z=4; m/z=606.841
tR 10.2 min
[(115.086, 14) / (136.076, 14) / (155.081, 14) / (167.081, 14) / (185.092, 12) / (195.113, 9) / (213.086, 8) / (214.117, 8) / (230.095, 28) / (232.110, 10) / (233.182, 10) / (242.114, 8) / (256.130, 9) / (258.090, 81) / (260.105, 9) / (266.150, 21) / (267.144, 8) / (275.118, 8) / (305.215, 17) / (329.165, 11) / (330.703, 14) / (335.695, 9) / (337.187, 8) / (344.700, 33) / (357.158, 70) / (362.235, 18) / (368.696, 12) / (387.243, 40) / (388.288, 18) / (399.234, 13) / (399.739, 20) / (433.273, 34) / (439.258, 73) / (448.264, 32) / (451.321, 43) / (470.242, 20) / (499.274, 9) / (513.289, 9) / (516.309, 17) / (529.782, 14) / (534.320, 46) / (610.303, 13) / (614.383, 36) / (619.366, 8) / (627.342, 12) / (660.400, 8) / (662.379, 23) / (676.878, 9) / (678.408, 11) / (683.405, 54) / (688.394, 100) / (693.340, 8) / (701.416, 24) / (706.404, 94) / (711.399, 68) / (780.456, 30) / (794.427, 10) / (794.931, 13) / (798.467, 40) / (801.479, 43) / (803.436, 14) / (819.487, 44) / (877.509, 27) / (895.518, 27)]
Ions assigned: none
Suggested sequence: unknown
Observed mass: 2423.335 Da

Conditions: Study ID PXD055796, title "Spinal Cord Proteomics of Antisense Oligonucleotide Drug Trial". Sample organism: Homo sapiens. Recorded for this sample: run type: fraction series; material: spinal cord tissue; extract: high-pH reversed-phase peptide fraction; fraction: 23. Proteolytic enzyme: trypsin. Mass spectrometer Orbitrap Astral, fragmentation HCD.